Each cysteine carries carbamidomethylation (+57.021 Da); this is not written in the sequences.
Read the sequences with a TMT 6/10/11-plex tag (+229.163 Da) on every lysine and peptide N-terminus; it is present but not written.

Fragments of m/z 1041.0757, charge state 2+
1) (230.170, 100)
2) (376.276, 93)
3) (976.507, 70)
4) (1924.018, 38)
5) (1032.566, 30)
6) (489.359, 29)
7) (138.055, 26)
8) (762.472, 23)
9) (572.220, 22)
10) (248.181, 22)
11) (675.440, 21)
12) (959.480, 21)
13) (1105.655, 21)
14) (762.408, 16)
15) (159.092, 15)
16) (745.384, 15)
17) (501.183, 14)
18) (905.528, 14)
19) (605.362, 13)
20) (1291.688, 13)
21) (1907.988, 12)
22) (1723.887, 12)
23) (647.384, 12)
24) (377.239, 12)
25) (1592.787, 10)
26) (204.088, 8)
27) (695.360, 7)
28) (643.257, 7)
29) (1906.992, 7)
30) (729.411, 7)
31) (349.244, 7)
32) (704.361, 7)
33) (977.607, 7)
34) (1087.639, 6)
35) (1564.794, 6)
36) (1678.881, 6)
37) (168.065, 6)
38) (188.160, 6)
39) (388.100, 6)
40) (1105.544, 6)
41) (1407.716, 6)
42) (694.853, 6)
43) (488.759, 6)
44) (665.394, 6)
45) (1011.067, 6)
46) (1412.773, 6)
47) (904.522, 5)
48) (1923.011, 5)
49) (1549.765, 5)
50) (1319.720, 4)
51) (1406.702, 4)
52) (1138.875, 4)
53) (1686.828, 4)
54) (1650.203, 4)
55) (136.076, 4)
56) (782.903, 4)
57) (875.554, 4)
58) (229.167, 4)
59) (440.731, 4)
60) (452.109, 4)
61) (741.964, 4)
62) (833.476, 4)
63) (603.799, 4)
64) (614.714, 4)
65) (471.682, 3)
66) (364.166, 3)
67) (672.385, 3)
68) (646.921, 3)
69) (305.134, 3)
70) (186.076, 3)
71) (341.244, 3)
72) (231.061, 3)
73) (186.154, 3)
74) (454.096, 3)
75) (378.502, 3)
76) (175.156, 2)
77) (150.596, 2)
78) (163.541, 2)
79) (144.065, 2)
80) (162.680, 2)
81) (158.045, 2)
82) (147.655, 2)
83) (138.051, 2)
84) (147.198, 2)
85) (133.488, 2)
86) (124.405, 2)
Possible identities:
  FNRDVDETISWIK: 0.99
Modified residues: only the fixed ones | Elemental formula: C89[13C]8H151N21[15N]2O27 | Monoisotopic mass: 2080.1359 Da | Precursor mass error: +0.5 ppm | Bonds covered: 10 of 12 | Species: Homo sapiens | Observed mass: 2080.137 Da
Annotated peaks: y1 (376.276), y2 (489.359), y3 (675.440), y4 (762.472), y5 (875.554), y7 (1105.655), b1 (377.239), b3 (647.384), b4 (762.408), b6 (976.507), b6^2 (488.759), b7 (1105.544), b8^2 (603.799), b10 (1406.702), b11 (1592.787), y7-18 (1087.639), b4-17 (745.384), b6-17 (959.480), b10-18^2 (694.853), a1 (349.244), a11 (1564.794), p-17^2 (1032.566), Imm-W (159.092), tag ion (230.170), b10-18^2 iso1 (695.360), b10 iso1 (1407.716)

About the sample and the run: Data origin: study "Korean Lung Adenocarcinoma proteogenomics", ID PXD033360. Sample origin: Homo sapiens. The sample: material: lung tissue; clinical group: never-smoker lung adenocarcinoma without EGFR or ALK alteration; extract: tryptic peptides, high-pH reversed-phase fraction, global proteome; fraction: 3. Proteolysis: trypsin. Instrument: Q Exactive (fragmentation by HCD).